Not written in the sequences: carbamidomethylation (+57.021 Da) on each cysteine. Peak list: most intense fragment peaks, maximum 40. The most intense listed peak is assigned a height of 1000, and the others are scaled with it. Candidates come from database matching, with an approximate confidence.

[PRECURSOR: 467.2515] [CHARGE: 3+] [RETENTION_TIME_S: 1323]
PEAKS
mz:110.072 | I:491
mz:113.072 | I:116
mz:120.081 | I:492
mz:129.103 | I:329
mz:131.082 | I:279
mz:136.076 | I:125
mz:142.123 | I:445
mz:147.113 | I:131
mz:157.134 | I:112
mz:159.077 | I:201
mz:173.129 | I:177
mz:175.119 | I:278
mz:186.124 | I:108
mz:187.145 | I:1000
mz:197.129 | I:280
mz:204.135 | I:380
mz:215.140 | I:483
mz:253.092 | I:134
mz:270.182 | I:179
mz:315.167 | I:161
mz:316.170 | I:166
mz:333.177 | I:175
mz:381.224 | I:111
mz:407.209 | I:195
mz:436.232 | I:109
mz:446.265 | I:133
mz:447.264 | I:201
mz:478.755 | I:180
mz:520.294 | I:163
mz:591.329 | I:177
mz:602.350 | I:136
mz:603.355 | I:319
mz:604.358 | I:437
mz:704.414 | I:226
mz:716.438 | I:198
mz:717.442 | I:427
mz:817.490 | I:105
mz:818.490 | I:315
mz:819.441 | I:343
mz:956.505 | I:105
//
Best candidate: ASLTAHDLALMTR
Probability correct: 99%
Mods: none
Precursor mass error: +2.7 ppm
Share of listed intensity explained: 28%
Protein's organism: Nitrospira moscoviensis
Interpreted peaks: 175.119 y1; 407.209 y3; 520.294 y4; 591.329 y5; 704.414 y6; 819.441 y7; 956.505 y8; 478.755 y8^2+; 159.077 b2; 131.082 a2; 316.170 internal ALM; 110.072 immonium H

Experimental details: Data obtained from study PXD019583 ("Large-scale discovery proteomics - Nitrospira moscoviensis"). Source species: Nitrospira moscoviensis. Conditions of this sample: strain: M-1; genome: NZ_CP011801.1; material: cells; medium: NOB mineral salts medium with nitrite; setting: membrane bioreactor, steady state; extract: membrane protein fraction (DDM solubilised). The protease here was trypsin. Acquired on Q Exactive.